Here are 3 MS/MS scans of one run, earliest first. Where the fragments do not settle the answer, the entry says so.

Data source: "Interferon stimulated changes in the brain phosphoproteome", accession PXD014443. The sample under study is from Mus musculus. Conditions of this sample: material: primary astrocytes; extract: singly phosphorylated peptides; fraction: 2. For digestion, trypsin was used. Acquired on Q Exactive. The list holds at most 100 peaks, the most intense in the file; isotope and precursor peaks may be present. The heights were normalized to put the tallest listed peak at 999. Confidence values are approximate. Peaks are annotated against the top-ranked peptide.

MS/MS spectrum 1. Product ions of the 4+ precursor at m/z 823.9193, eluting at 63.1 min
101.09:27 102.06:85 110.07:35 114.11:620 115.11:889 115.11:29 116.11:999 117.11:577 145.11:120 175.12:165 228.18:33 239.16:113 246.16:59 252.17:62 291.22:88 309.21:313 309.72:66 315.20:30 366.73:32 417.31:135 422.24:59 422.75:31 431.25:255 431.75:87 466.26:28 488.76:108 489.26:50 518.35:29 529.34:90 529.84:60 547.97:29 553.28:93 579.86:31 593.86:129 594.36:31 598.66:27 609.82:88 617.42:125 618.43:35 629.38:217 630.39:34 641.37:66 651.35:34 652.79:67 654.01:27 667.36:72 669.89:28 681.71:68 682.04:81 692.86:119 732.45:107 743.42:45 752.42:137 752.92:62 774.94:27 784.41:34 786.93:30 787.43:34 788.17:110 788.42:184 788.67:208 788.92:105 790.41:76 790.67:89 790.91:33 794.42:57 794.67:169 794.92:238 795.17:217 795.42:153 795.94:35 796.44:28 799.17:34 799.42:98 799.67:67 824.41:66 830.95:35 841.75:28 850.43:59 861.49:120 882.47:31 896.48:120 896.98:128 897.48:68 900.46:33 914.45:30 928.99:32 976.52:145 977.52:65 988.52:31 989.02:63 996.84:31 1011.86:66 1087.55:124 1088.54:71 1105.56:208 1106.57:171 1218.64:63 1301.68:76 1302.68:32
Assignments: Imm-E at 102.06 | reporter ion at 114.11 | reporter ion at 115.11 | reporter ion at 115.11 | reporter ion at 116.11 | reporter ion at 117.11 | intact tag at 145.11 | y1+ at 175.12 | y2+ at 246.16 | y4++ at 309.21 | y4++ isotope at 309.72 | b3++ at 315.20 | y5++ at 366.73 | b1+ at 417.31 | y6-H2O++ at 422.24 | y6-H2O++ isotope at 422.75 | y6++ at 431.25 | y6++ isotope at 431.75 | y7++ at 488.76 | y7++ isotope at 489.26 | y3+ at 518.35 | b6++ at 529.34 | b6++ isotope at 529.84 | y8++ at 553.28 | b7++ at 593.86 | b7++ isotope at 594.36 | y9++ at 609.82 | y4+ at 617.42 | y4+ isotope at 618.43 | b3+ at 629.38 | b3+ isotope at 630.39 | int(PDGVK[+144.1021]) at 641.37 | y10-H3PO4++ at 651.35 | y5+ at 732.45 | b10-H2O++ at 743.42 | b10++ at 752.42 | b10++ isotope at 752.92 | b11-H2O++ at 786.93 | b11-NH3++ at 787.43 | b11++ at 795.94 | b11++ isotope at 796.44 | parent-H3PO4++++ at 799.17 | parent-H3PO4++++ isotope at 799.42 | parent-H3PO4++++ 2nd isotope at 799.67 | y6+ at 861.49 | b13++ at 896.48 | b13++ isotope at 896.98 | b13++ 2nd isotope at 897.48 | y7+ at 976.52 | y7+ isotope at 977.52 | b15-H3PO4++ at 988.52 | b15-H3PO4++ isotope at 989.02 | y8-H2O+ at 1087.55 | y8-H2O+ isotope at 1088.54 | y8+ at 1105.56 | y8+ isotope at 1106.57 | y9+ at 1218.64 | y10-H3PO4+ at 1301.68 | y10-H3PO4+ isotope at 1302.68
Match: [+144.1021]-K[+144.1021]PDGVK[+144.1021]ESTESSNTT[+79.9663]IEDEDVK[+144.1021]AR selected as M+1
Assignment confidence: 0.85

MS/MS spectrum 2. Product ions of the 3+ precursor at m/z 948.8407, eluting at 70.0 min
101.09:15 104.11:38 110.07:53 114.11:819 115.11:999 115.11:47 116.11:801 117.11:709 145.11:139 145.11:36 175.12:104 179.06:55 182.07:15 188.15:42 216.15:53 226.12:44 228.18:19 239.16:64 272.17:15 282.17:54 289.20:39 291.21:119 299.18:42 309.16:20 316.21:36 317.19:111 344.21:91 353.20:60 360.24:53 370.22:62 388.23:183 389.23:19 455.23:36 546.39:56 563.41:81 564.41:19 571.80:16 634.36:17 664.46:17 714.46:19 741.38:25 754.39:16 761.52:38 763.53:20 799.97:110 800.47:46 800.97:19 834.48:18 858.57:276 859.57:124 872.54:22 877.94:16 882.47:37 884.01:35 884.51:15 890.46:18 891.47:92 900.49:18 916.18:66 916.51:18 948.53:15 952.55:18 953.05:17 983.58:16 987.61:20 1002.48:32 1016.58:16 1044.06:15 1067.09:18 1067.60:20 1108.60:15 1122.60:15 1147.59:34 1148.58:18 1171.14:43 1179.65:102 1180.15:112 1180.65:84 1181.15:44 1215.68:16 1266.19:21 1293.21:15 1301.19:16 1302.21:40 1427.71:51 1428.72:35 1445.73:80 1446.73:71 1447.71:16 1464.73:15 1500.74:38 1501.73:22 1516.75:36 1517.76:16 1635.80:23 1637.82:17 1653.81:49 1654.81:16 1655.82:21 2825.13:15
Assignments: Imm-H at 110.07 | reporter ion at 114.11 | reporter ion at 115.11 | reporter ion at 115.11 | reporter ion at 116.11 | reporter ion at 117.11 | intact tag at 145.11 | a1+ at 188.15 | b1+ at 216.15 | int(PQ) at 226.12 | a2+ at 289.20 | y1+ at 291.21 | b2-H2O+ at 299.18 | b2+ at 317.19 | a3+ at 360.24 | b3-H2O+ at 370.22 | b3+ at 388.23 | b3+ isotope at 389.23 | int(PQTQ) at 455.23 | y2-NH3+ at 546.39 | y2+ at 563.41 | y2+ isotope at 564.41 | y3+ at 664.46 | int(PMRQVE) at 741.38 | y4+ at 761.52 | y11++ at 799.97 | y11++ isotope at 800.47 | y11++ 2nd isotope at 800.97 | y12-H3PO4++ at 834.48 | y5+ at 858.57 | y5+ isotope at 859.57 | y13-H3PO4++ at 884.01 | y13-H3PO4++ isotope at 884.51 | y14-H3PO4++ at 952.55 | y14-H3PO4++ isotope at 953.05 | y6+ at 987.61 | y15-H3PO4++ at 1016.58 | y16-H3PO4++ at 1067.09 | y16-H3PO4++ isotope at 1067.60 | b10-H3PO4+ at 1147.59 | y18-H3PO4++ at 1179.65 | y18-H3PO4++ isotope at 1180.15 | y18-H3PO4++ 2nd isotope at 1180.65 | y18-H3PO4++ 3rd isotope at 1181.15
Match: [+144.1021]-ATAPQTQHVS[+79.9663]PMRQVEPPTK[+144.1021]K[+144.1021] selected as M+1
Assignment confidence: 0.99

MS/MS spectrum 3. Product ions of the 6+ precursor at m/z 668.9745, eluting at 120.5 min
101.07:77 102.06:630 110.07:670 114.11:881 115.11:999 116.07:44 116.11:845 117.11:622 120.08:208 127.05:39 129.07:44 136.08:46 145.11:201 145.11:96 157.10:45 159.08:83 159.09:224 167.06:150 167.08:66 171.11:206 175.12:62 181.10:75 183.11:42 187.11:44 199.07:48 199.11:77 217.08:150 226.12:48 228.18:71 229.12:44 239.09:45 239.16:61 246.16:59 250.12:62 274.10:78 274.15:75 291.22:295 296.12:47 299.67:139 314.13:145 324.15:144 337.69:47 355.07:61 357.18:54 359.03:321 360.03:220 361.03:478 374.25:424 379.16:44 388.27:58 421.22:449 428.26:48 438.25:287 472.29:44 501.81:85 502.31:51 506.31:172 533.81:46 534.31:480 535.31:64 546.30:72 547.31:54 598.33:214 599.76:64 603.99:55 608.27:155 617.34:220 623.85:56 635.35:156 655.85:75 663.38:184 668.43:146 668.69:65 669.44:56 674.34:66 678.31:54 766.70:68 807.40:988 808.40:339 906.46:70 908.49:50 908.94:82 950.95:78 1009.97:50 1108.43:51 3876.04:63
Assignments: int(AG-CO) at 101.07 | Imm-E at 102.06 | Imm-H at 110.07 | reporter ion at 114.11 | reporter ion at 115.11 | reporter ion at 116.11 | reporter ion at 117.11 | Imm-F at 120.08 | int(AG) at 129.07 | intact tag at 145.11 | int(TG) at 159.08 | Imm-W at 159.09 | int(PT-CO) at 171.11 | int(PT-H2O) at 181.10 | int(TD-H2O) at 199.07 | int(PT) at 199.11 | int(TD) at 217.08 | int(VE) at 229.12 | a1+ at 246.16 | int(TGD) at 274.10 | b1+ at 274.15 | y1+ at 291.22 | int(PTD-H2O) at 296.12 | int(PTD) at 314.13 | int(WH) at 324.15 | int(LAGD) at 357.18 | y2-CH4SO+ at 374.25 | b2+ at 421.22 | y2+ at 438.25 | y7-CH4SO++ at 501.81 | y7-CH4SO++ isotope at 502.31 | a3+ at 506.31 | y7++ at 533.81 | b3+ at 534.31 | b3+ isotope at 535.31 | y4-CH4SO+ at 546.30 | y4-CH4SO+ isotope at 547.31 | b4-H2O+ at 617.34 | y9-CH4SO++ at 623.85 | b4+ at 635.35 | y9++ at 655.85 | b6+ at 807.40 | b6+ isotope at 808.40 | b7+ at 906.46 | y15-NH3++ at 1009.97
Match: [+144.1021]-EFITGDVEPTDAES[+79.9663]AWHSENEEEDK[+144.1021]LAGDM[+15.9949]K[+144.1021] selected as M+1
Assignment confidence: 0.30
Not ruled out: [+144.1021]-EFITGDVEPT[+79.9663]DAESAWHSENEEEDK[+144.1021]LAGDM[+15.9949]K[+144.1021] selected as M+1 (0.25); [+144.1021]-EFITGDVEPTDAESAWHS[+79.9663]ENEEEDK[+144.1021]LAGDM[+15.9949]K[+144.1021] selected as M+1 (0.25)